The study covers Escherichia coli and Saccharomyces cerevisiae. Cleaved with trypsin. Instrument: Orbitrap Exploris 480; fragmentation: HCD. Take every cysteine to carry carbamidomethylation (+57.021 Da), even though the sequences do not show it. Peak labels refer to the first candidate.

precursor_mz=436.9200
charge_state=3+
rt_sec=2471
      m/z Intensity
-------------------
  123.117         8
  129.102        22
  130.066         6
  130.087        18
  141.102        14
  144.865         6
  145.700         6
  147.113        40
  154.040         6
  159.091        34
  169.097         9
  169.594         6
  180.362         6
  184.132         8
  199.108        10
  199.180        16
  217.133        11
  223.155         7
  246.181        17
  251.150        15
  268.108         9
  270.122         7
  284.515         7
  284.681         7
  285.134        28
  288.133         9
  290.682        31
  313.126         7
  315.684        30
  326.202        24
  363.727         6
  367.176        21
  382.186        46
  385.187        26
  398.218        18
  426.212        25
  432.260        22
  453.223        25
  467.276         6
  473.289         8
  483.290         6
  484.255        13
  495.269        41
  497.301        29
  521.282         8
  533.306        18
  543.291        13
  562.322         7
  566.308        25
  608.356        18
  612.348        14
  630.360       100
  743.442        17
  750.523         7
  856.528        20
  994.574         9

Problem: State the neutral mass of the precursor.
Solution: First m/z − 1.00728, then × 3: 1307.738 Da.

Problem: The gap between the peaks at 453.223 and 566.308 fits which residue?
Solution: Gap: 113.085 | Match: leucine or isoleucine (L/I) | Residue mass: 113.084

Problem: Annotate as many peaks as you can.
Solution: 147.113 = y(1), 246.181 = y(2), 432.260 = y(3), 533.306 = y(4), 630.360 = y(5), 315.684 = y(5) 2+, 743.442 = y(6), 856.528 = y(7), 497.301 = y(8) 2+, 169.097 = b(2), 453.223 = b(4), 566.308 = b(5), 129.102 = y(1)-H2O, 130.087 = y(1)-NH3, 612.348 = y(5)-H2O, 562.322 = y(9)-NH3 2+, 141.102 = a(2), 199.108 = int PT, 223.155 = int HL-CO, 251.150 = int HL, 270.122 = int TW-H2O, 285.134 = int FH, 288.133 = int TW, 367.176 = int PTW-H2O, 382.186 = int PFH, 385.187 = int PTW, 398.218 = int FHL, 484.255 = int PTWV, 495.269 = int PFHL, 608.356 = int PFHLL, 159.091 = immonium W

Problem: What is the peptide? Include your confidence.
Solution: APFHLLPTWVK
Probability: 0.99

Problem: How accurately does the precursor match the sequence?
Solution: The theoretical m/z is 436.9203, which gives an error of -0.7 ppm.

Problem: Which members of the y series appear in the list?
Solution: y1, y2, y3, y4, y5, y6, y7 and y8.